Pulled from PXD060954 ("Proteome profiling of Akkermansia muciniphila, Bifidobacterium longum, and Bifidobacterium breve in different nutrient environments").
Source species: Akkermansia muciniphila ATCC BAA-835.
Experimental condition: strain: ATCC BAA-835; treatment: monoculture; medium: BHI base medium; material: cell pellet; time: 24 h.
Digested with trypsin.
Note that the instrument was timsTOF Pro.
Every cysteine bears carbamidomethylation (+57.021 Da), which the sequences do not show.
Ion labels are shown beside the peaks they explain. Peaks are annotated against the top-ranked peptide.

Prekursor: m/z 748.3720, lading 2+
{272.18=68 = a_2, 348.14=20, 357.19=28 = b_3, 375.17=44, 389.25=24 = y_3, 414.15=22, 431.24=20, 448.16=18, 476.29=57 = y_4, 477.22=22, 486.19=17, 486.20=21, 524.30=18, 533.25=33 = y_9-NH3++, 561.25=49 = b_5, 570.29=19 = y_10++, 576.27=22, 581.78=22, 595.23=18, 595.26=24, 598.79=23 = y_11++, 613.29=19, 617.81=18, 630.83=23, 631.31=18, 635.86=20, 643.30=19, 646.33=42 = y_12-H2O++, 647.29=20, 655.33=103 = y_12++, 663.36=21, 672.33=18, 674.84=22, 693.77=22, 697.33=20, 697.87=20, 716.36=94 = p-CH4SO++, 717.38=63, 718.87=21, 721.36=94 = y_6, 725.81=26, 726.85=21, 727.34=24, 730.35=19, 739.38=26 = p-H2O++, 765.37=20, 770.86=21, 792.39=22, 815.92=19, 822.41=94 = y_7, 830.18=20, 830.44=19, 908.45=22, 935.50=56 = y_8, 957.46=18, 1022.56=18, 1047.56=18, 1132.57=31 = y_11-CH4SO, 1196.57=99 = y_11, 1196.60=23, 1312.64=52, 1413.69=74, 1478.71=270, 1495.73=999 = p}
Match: WLGGM[+15.9949]LTNMSTIR
Confidence in the match: 0.99
Formula: C64H106N18O19S2 | Calculated monoisotopic mass: 1494.7323 Da | From protein: Small ribosomal subunit protein uS2 (rpsB, B2UPX6) | Position in protein: 96-108 | Order taken from the database: G4-M5, N8-M9, T11-R13